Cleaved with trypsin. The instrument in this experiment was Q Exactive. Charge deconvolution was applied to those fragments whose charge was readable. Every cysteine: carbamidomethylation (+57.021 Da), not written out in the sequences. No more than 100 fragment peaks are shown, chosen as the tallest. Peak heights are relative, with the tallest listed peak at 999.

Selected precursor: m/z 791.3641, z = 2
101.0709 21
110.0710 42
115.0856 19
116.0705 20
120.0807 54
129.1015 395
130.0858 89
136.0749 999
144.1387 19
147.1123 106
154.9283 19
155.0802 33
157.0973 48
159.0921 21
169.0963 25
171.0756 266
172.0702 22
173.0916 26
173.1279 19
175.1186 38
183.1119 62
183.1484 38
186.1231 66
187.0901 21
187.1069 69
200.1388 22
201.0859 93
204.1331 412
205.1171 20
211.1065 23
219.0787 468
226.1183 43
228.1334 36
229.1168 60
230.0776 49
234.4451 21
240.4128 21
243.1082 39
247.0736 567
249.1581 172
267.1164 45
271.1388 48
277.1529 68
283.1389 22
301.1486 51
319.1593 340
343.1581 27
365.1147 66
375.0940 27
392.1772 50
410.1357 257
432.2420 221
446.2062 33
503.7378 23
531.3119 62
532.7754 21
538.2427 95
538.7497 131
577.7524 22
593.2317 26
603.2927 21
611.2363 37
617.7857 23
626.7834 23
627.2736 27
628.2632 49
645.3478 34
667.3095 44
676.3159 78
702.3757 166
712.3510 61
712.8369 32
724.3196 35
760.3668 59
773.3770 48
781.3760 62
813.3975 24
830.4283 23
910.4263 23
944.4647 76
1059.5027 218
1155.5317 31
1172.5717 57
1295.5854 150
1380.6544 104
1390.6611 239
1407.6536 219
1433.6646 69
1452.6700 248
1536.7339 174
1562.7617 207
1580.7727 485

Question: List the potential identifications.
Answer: DMYLDNQGNVIDGK
Est. probability: 99%

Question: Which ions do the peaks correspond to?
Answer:
m/z 136.0749: Y immonium
m/z 247.0736: b2
m/z 219.0787: a2
m/z 204.1331: y2
m/z 129.1015: y1-H2O
m/z 319.1593: y3
m/z 410.1357: b3
m/z 432.2420: y4
m/z 1059.5027: y10
m/z 249.1581: YL-CO internal
m/z 702.3757: y7
m/z 147.1123: y1
m/z 130.0858: y1-NH3
m/z 944.4647: y9
m/z 187.1069: y2-NH3
m/z 277.1529: YL internal
m/z 186.1231: y2-H2O
m/z 531.3119: y5
m/z 229.1168: LD internal
m/z 1172.5717: y11
m/z 301.1486: y3-H2O
m/z 392.1772: YLD internal
m/z 230.0776: DN internal
m/z 271.1388: GNV internal
m/z 243.1082: NQ internal
m/z 645.3478: y6
m/z 343.1581: LDN internal
m/z 813.3975: y8-NH3
m/z 830.4283: y8
m/z 172.0702: GN internal
m/z 101.0709: Q immonium

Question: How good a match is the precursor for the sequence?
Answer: Theoretical m/z = 791.3643, thus error = -0.3 ppm.

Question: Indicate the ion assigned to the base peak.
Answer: The signal at m/z 136.0749 corresponds to Y immonium, namely the immonium ion of tyrosine.

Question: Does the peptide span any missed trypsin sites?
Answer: None.

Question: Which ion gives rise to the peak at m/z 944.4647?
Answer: You are looking at y9 at m/z 944.4647, which corresponds to the last 9 residues (NQGNVIDGK), charge 1+.